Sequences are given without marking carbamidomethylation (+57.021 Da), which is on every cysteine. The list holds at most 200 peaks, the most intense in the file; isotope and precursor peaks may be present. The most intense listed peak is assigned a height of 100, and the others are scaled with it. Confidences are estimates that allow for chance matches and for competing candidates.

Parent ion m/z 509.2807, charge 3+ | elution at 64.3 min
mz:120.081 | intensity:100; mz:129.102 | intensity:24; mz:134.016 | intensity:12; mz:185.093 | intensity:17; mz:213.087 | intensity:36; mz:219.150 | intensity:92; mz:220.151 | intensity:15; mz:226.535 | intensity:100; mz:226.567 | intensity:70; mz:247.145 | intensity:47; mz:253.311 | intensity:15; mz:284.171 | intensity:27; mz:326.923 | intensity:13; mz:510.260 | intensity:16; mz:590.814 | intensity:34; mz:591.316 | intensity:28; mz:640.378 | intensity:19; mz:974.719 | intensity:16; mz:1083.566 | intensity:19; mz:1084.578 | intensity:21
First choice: VFVPDSEIELLHK
How sure: good, 90%
Modified residues: none
Formula: C71H112N16O21
Precursor error: +1.0 ppm
Precursor neutral mass: 1524.820 Da
Order not shown by the fragments: V1-F2, D5-L11, H12-K13
Fragment ions: Imm-F 120.081, y(1)-H2O+ 129.102, PD-CO internal 185.093, PD internal 213.087, a(2)+ 219.150, a(2)+ 13C 220.151, b(2)+ 247.145, y(2)+ 284.171, y(10)++ 590.814, y(10)++ 13C 591.316, y(9)+ 1083.566, y(9)+ 13C 1084.578

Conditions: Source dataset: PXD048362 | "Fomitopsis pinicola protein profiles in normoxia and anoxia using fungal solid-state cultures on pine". The sample derives from Fomitopsis pinicola. Proteolysis was carried out with trypsin. The peptides were measured on Orbitrap Exploris 480.